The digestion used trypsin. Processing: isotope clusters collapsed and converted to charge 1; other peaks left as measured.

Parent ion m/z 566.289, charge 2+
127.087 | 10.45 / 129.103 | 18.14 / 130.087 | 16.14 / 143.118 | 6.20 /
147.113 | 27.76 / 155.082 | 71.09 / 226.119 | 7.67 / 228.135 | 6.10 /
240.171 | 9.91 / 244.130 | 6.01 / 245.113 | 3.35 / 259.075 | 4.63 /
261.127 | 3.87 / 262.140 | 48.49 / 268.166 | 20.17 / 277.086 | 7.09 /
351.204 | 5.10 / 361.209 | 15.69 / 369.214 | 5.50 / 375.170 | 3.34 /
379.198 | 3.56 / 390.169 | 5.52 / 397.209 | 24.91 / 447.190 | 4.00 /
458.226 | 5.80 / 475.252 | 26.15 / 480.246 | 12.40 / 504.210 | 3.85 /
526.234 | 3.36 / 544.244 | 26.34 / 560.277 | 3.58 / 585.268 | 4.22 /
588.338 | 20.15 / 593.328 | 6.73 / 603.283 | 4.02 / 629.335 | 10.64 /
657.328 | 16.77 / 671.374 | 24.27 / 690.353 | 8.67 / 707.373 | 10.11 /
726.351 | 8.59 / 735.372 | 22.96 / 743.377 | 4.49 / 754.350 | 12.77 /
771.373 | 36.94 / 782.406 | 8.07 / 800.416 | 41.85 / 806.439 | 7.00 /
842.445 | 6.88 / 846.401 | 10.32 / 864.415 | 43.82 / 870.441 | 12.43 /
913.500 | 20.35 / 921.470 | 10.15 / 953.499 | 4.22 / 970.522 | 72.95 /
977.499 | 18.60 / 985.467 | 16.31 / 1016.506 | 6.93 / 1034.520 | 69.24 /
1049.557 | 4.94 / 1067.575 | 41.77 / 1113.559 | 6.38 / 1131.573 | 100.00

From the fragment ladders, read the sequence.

A precursor at m/z 566.289 with charge 2+ means a neutral mass of 1130.563 Da.

With water plus a proton (19.018) as the starting point, the y ladder from the C-terminus reads:
y1 147.113: +128.095 = K
y2 262.140: +115.027 = D
y3 361.209: +99.069 = V
y4 475.252: +114.043 = N
y5 588.338: +113.086 = L/I
y6 735.372: +147.034 = M(+15.99)
y7 864.415: +129.043 = E
y8 977.499: +113.084 = L/I
y9 1034.520: +57.021 = G
From the final y ion to the full peptide (MH+): 97.05 = P

Stepping through the b ions from the N-terminus, beginning from a proton (1.007):
b2 155.082: +154.075 = a mass that would fit G + P
b3 268.166: +113.084 = L/I
b4 397.209: +129.043 = E
b5 544.244: +147.035 = M(+15.99)
b6 657.328: +113.084 = L/I
b7 771.373: +114.045 = N
b8 870.441: +99.068 = V
b9 985.467: +115.026 = D
Taking water and the last b ion from MH+ leaves 128.09 = K

PGIEM(ox)LNVDK, calculated mass 1130.564 Da, is the peptide that was matched. The steps do not tell L from I, so the letters chosen there are not shown by the ladders.

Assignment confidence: 0.99
Assigned peaks:
| m/z | ion |
|---|---|
| 127.09 | a2+ |
| 129.10 | y1-H2O+ |
| 130.09 | y1-NH3+ |
| 147.11 | y1+ |
| 155.08 | b2+ |
| 228.14 | internal LN |
| 240.17 | a3+ |
| 244.13 | y2-H2O+ |
| 245.11 | y2-NH3+ |
| 259.08 | internal EM(ox)-H2O |
| 261.13 | internal M(ox)L |
| 262.14 | y2+ |
| 268.17 | b3+ |
| 277.09 | internal EM(ox) |
| 361.21 | y3+ |
| 369.21 | a4+ |
| 375.17 | internal M(ox)LN |
| 379.20 | b4-H2O+ |
| 390.17 | internal IEM(ox) |
| 397.21 | b4+ |
| 447.19 | internal GIEM(ox) |
| 458.23 | y4-NH3+ |
| 475.25 | y4+ |
| 480.25 | y8-H2O++ |
| 504.21 | internal EM(ox)LN |
| 526.23 | b5-H2O+ |
| 544.24 | b5+ |
| 588.34 | y5+ |
| 593.33 | b6-CH4SO+ |
| 629.34 | a6+ |
| 657.33 | b6+ |
| 671.37 | y6-CH4SO+ |
| 707.37 | b7-CH4SO+ |
| 735.37 | y6+ |
| 743.38 | a7+ |
| 754.35 | b7-NH3+ |
| 771.37 | b7+ |
| 800.42 | y7-CH4SO+ |
| 806.44 | b8-CH4SO+ |
| 842.45 | a8+ |
| 846.40 | y7-H2O+ |
| 864.42 | y7+ |
| 870.44 | b8+ |
| 913.50 | y8-CH4SO+ |
| 921.47 | b9-CH4SO+ |
| 970.52 | y9-CH4SO+ |
| 977.50 | y8+ |
| 985.47 | b9+ |
| 1016.51 | y9-H2O+ |
| 1034.52 | y9+ |
| 1131.57 | p+ |